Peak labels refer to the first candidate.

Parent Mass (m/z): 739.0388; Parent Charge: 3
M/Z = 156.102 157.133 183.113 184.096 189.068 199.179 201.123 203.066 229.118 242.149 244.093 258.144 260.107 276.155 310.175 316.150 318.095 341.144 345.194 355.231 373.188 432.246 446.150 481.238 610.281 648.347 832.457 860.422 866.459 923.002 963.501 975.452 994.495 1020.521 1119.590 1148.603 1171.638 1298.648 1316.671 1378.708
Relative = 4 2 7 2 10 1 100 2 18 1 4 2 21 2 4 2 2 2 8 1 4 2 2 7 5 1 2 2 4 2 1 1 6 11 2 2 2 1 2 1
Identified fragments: a(2) = 201.123, SD internal = 203.066, b(2) = 229.118, QL internal = 242.149, DQ internal = 244.093, y(2) = 310.175, b(3) = 316.150, QLI internal = 355.231, SDDQ internal = 446.150, y(4) = 481.238, y(5) = 610.281, y(7) = 860.422, y(8) = 975.452, y(11)-NH3 = 1298.648
Suggested sequence: DLSDDQLIALRDHIEGNYK - 0.90
Mods: none
Formula: C95H151N27O34
Matched intensity: 59%
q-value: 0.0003
From protein: 30S ribosomal protein S13 (rpsM, A0ACD4B4K8)
Protein positions: 47-65
Neutral mass: 2214.095 Da
Residues the ladder does not order: D1-L2, D4-R11, H13-I14, G16-N17, Y18-K19
Probable co-eluting peptide: AGETVGMALTGFAPR, charge 2, m/z 739.38; its peaks: y(6) = 648.347, y(9) = 963.501, y(10) = 1020.521, y(11) = 1119.590

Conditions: This sample is of Microbacterium sp. origin. Experimental condition: strain: HG3. The proteins were cleaved with trypsin. MS instrument: Q Exactive HF.